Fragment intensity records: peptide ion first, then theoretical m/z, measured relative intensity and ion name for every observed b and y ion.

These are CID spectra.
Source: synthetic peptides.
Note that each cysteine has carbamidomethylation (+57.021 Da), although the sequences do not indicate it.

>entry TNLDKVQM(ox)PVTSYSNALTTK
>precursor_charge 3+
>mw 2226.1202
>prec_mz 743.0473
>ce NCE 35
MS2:
{216.098, 30} <b2+>
{329.182, 40} <b3+>
{349.208, 60} <y3+>
{444.209, 50} <b4+>
{449.237, 10} <y8++>
{462.292, 40} <y4+>
{473.737, 120} <b8++>
{522.263, 50} <b9++>
{533.329, 30} <y5+>
{543.277, 60} <y10++>
{572.304, 670} <b5+>
{592.812, 20} <y11++>
{622.321, 260} <b11++>
{641.338, 460} <y12++>
{647.372, 120} <y6+>
{665.837, 90} <b12++>
{671.372, 100} <b6+>
{714.856, 380} <y13++>
{734.404, 430} <y7+>
{778.885, 50} <y14++>
{790.885, 80} <b14++>
{799.431, 140} <b7+>
{828.419, 40} <y15++>
{847.906, 20} <b15++>
{883.425, 110} <b16++>
{892.467, 70} <y16++>
{897.468, 190} <y8+>
{939.967, 80} <b17++>
{946.466, 360} <b8+>
{949.980, 310} <y17++>
{984.500, 400} <y9+>
{990.491, 50} <b18++>
{1006.522, 600} <y18++>
{1041.015, 30} <b19++>
{1043.519, 20} <b9+>
{1063.544, 20} <y19++>
{1085.547, 1000} <y10+>
{1142.587, 40} <b10+>
{1184.616, 30} <y11+>
{1281.668, 110} <y12+>
//

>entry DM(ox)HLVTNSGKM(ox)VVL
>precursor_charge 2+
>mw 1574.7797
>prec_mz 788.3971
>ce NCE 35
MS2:
{400.129, 20} <b3+>
{513.213, 60} <b4+>
{612.281, 140} <b5+>
{623.781, 70} <b11++>
{657.366, 140} <y12++>
{662.391, 10} <y6+>
{673.316, 310} <b12++>
{713.329, 80} <b6+>
{722.850, 1000} <b13++>
{730.884, 80} <y13++>
{749.423, 20} <y7+>
{827.372, 40} <b7+>
{863.466, 20} <y8+>
{914.404, 40} <b8+>
{964.513, 70} <y9+>
{971.425, 10} <b9+>
{1063.582, 50} <y10+>
{1099.520, 40} <b10+>
{1176.666, 10} <y11+>
//

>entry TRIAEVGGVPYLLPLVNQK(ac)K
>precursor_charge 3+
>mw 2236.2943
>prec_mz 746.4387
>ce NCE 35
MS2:
{317.218, 10} <y2+>
{371.240, 20} <b3+>
{434.766, 300} <y7++>
{442.277, 30} <b4+>
{445.277, 30} <y3+>
{490.780, 60} <b10++>
{547.850, 20} <y9++>
{559.320, 160} <y4+>
{571.320, 20} <b5+>
{572.311, 20} <b11++>
{629.382, 270} <y10++>
{658.388, 100} <y5+>
{670.388, 30} <b6+>
{677.908, 510} <y11++>
{685.396, 430} <b13++>
{727.410, 120} <b7+>
{733.922, 110} <b14++>
{771.472, 30} <y6+>
{784.431, 50} <b8+>
{790.464, 90} <b15++>
{839.998, 160} <b16++>
{868.525, 1000} <y7+>
{883.500, 280} <b9+>
{897.020, 50} <b17++>
{961.049, 40} <b18++>
{980.552, 20} <b10+>
{981.609, 160} <y8+>
{990.580, 10} <y18++>
{1046.102, 130} <b19++>
{1094.693, 70} <y9+>
{1143.616, 20} <b11+>
{1256.700, 40} <b12+>
{1257.757, 20} <y10+>
{1354.809, 50} <y11+>
{1369.784, 140} <b13+>
//

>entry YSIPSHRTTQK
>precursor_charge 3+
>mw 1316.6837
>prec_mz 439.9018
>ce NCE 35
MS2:
{251.103, 140} <b2+>
{376.219, 20} <y3+>
{385.717, 20} <y6++>
{429.233, 40} <y7++>
{477.759, 1000} <y8++>
{522.267, 10} <b9++>
{534.301, 500} <y9++>
{548.271, 20} <b5+>
{577.817, 590} <y10++>
{586.296, 30} <b10++>
//

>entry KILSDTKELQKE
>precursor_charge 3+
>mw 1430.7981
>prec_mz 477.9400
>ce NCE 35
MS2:
{148.060, 20} <y1+>
{242.186, 10} <b2+>
{276.155, 30} <y2+>
{355.270, 10} <b3+>
{387.721, 20} <y6++>
{438.245, 1000} <y7++>
{458.261, 10} <b8++>
{495.759, 10} <y8++>
{517.298, 30} <y4+>
{539.275, 80} <y9++>
{557.329, 290} <b5+>
{578.832, 20} <b10++>
{595.817, 210} <y10++>
{642.880, 80} <b11++>
{646.341, 90} <y5+>
{652.359, 250} <y11++>
{658.377, 30} <b6+>
//

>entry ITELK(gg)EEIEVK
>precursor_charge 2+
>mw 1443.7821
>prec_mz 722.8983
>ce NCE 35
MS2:
{215.139, 30} <b2+>
{246.181, 200} <y2+>
{344.182, 120} <b3+>
{375.224, 200} <y3+>
{457.266, 110} <b4+>
{488.308, 270} <y4+>
{494.769, 140} <y7++>
{535.790, 10} <b8++>
{551.311, 260} <y8++>
{600.311, 40} <b9++>
{615.832, 310} <y9++>
{617.350, 240} <y5+>
{649.846, 30} <b10++>
{666.356, 1000} <y10++>
{699.404, 310} <b5+>
{746.393, 700} <y6+>
{828.446, 120} <b6+>
{957.489, 160} <b7+>
{988.531, 630} <y7+>
{1070.573, 290} <b8+>
{1101.615, 300} <y8+>
{1199.615, 230} <b9+>
{1230.658, 220} <y9+>
{1298.684, 340} <b10+>
{1331.705, 30} <y10+>
//

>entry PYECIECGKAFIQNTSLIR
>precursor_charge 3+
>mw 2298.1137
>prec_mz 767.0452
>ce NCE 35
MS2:
{261.123, 80} <b2+>
{288.203, 20} <y2+>
{390.166, 130} <b3+>
{401.287, 20} <y3+>
{416.238, 20} <y7++>
{472.780, 20} <y8++>
{488.319, 90} <y4+>
{546.314, 20} <y9++>
{550.197, 90} <b4+>
{569.239, 20} <b9++>
{581.833, 10} <y10++>
{589.367, 120} <y5+>
{604.757, 80} <b10++>
{645.880, 40} <y11++>
{663.281, 130} <b5+>
{674.391, 110} <y12++>
{678.292, 130} <b11++>
{703.410, 270} <y6+>
{734.834, 180} <b12++>
{754.406, 260} <y13++>
{792.323, 110} <b6+>
{798.863, 60} <b13++>
{818.927, 330} <y14++>
{831.468, 410} <y7+>
{855.884, 40} <b14++>
{875.469, 220} <y15++>
{906.408, 40} <b15++>
{944.552, 200} <y8+>
{949.924, 20} <b16++>
{952.354, 80} <b7+>
{955.485, 440} <y16++>
{1006.466, 20} <b17++>
{1009.375, 50} <b8+>
{1020.006, 1000} <y17++>
{1063.008, 50} <b18++>
{1091.621, 130} <y9+>
{1101.538, 290} <y18++>
{1137.470, 50} <b9+>
{1162.658, 100} <y10+>
{1208.507, 50} <b10+>
{1355.576, 40} <b11+>
{1468.660, 20} <b12+>
//

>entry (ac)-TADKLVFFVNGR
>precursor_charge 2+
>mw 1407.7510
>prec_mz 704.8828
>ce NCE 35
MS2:
{232.140, 10} <y2+>
{330.130, 20} <b3+>
{346.183, 70} <y3+>
{445.252, 140} <y4+>
{458.225, 50} <b4+>
{540.322, 300} <y9++>
{571.309, 270} <b5+>
{592.320, 350} <y5+>
{597.835, 50} <y10++>
{633.354, 80} <y11++>
{670.377, 160} <b6+>
{739.389, 970} <y6+>
{817.445, 40} <b7+>
{838.457, 1000} <y7+>
{951.541, 710} <y8+>
{964.514, 20} <b8+>
{1063.582, 20} <b9+>
{1079.636, 40} <y9+>
{1194.663, 20} <y10+>
//

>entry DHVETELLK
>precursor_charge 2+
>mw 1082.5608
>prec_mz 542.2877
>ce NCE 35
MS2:
{253.093, 630} <b2+>
{260.197, 40} <y2+>
{352.162, 290} <b3+>
{373.281, 80} <y3+>
{481.204, 70} <b4+>
{484.774, 540} <y8++>
{502.324, 60} <y4+>
{582.252, 10} <b5+>
{603.371, 130} <y5+>
{711.294, 70} <b6+>
{732.414, 670} <y6+>
{824.378, 140} <b7+>
{831.482, 1000} <y7+>
{937.463, 130} <b8+>
//